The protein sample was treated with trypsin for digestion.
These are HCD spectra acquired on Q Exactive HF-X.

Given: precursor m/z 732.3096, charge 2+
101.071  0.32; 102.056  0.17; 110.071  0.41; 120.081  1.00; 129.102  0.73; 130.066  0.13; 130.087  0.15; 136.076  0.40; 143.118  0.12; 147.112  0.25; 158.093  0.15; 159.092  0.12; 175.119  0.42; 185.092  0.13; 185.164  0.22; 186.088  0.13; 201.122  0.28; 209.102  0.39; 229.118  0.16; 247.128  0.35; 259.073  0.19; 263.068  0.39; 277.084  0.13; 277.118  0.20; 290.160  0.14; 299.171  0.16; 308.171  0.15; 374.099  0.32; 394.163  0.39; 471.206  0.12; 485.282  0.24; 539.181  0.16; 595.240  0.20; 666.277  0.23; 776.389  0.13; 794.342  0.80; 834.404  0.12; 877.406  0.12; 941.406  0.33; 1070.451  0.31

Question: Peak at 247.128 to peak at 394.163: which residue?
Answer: For a gap of 147.035, the match is methionine (M) with oxidation, with residue mass 147.035.

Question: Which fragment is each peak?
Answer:
247.128,y2+
394.163,y3+
209.102,b2+
308.171,b3+
595.240,b6+
666.277,b7+
794.342,b8+
941.406,b9+
471.206,b9++
1070.451,b10+
229.118,y2-H2O+
290.160,b3-H2O+
259.073,int EM[Oxidation]-H2O
263.068,int M[Oxidation]D
277.084,int EM[Oxidation]
277.118,int FE
539.181,int FEM[Oxidation]D
101.071,imm. Q
102.056,imm. E
110.071,imm. H
120.081,imm. F

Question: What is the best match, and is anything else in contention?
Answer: HAVGDDAQFEM[Oxidation]DI, 99%